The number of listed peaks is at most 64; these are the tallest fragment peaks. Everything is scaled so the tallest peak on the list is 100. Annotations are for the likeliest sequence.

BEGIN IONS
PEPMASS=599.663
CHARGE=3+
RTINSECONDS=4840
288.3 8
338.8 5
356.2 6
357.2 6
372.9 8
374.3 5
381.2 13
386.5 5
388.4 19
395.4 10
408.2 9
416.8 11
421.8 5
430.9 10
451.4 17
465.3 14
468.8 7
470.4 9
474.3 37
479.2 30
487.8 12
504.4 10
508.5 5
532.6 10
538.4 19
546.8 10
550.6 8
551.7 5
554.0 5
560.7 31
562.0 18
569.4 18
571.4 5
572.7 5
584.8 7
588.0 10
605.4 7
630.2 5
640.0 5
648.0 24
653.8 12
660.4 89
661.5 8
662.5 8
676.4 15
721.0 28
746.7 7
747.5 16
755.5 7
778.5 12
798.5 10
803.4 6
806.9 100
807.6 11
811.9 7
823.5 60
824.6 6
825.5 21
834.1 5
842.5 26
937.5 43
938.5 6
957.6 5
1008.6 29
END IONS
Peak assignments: y2 = 288.3 | b4 = 357.2 | b5²⁺ = 395.4 | b6-H2O²⁺ = 421.8 | b6²⁺ = 430.9 | y3 = 474.3 | b7²⁺ = 487.8 | y10³⁺ = 538.4 | b8²⁺ = 569.4 | y4 = 660.4 | y4 M+1 = 661.5 | b9²⁺ = 662.5 | y8²⁺ = 721.0 | b10²⁺ = 755.5 | y9²⁺ = 778.5 | y10²⁺ = 806.9 | b11²⁺ = 811.9 | y5 = 823.5 | y5 M+1 = 824.6 | y11²⁺ or b6-H2O = 842.5 | y6 = 937.5 | y6 M+1 = 938.5 | b7-NH3 = 957.6 | y7 = 1008.6
Proposed sequence: LAGDK(tmtpro)ANYWWLR, 99%
Molecular formula: C79[13C]7H126N20[15N]2O20
Backbone bonds with an ion: 10 of 11
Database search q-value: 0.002
Source protein: Bifunctional purine biosynthesis protein ATIC (ATIC, P31939)
Position in protein: 457-468
Taxon: Homo sapiens
Neutral mass: 1795.967 Da
Order not shown by the fragments: L1-A2

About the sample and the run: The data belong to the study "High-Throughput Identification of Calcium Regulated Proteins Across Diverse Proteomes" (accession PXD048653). The specimen is from Homo sapiens. Recorded for this sample: strain: HEK293T; material: cell lysate, soluble fraction after heating; treatment: thermal gradient 42-62 °C (PISA); fraction: 2. Proteins were proteolysed with trypsin. Spectra from Orbitrap Eclipse, fragmentation method CID. Fragments were measured at unit resolution, so match them within 0.5 m/z.